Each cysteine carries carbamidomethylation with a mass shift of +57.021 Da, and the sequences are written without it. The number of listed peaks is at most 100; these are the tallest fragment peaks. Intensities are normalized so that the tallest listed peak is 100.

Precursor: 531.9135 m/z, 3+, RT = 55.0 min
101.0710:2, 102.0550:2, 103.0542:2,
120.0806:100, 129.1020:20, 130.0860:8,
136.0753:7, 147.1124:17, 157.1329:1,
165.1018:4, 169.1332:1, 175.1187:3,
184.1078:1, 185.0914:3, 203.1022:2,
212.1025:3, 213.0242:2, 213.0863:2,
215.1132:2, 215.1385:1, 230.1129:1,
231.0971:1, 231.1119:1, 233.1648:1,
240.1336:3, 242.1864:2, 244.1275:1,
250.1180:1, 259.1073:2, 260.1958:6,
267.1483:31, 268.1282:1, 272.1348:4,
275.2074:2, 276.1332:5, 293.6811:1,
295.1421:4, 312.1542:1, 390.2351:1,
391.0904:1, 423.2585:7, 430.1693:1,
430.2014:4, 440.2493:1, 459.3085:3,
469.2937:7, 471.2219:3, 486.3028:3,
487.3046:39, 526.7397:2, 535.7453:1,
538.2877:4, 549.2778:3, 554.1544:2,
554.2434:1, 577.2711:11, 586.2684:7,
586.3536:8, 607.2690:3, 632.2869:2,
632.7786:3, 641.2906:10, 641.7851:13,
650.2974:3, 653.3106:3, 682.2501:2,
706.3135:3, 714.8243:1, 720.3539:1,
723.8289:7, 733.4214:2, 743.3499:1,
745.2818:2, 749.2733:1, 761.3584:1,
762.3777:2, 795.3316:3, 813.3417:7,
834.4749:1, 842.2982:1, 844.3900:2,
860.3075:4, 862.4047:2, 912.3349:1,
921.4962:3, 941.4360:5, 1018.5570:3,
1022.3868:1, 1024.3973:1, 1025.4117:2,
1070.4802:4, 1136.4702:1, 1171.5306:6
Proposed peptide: FFQTEKCDDYLK (firm)
Molecular formula: C72H104N16O23S | Share of listed intensity explained: 65% | Bonds covered: 10 of 11 | Measured neutral mass: 1592.719 Da | Residues whose order the peaks leave open: E5-K6
Peaks accounted for:
101.0710  Imm-Q
102.0550  Imm-E
120.0806  Imm-F
129.1020  y1-H2O
130.0860  y1-NH3
136.0753  Imm-Y
147.1124  y1
203.1022  int TE-CO
212.1025  int QT-H2O
213.0863  int TE-H2O
230.1129  int QT
231.0971  int TE
242.1864  y2-H2O
260.1958  y2
267.1483  a2
276.1332  int FQ
295.1421  b2
391.0904  int CDD
423.2585  y3
526.7397  y8-H2O 2+
535.7453  y8 2+
538.2877  y4
554.1544  int CDDY
577.2711  y9-H2O 2+
586.2684  y9 2+
641.2906  y10-H2O 2+
641.7851  y10-NH3 2+
650.2974  y10 2+
653.3106  y5
714.8243  y11-H2O 2+
723.8289  y11 2+
795.3316  y6-H2O
813.3417  y6
1070.4802  y8
1171.5306  y9

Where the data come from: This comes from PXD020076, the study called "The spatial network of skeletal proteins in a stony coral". Taxon: Stylophora pistillata. The sample: material: skeleton (cleaned skeletal powder); treatment: BS3 cross-linking; extract: EDTA-insoluble skeletal organic matrix. Proteolytic enzyme: trypsin. The peptides were measured on Q Exactive HF.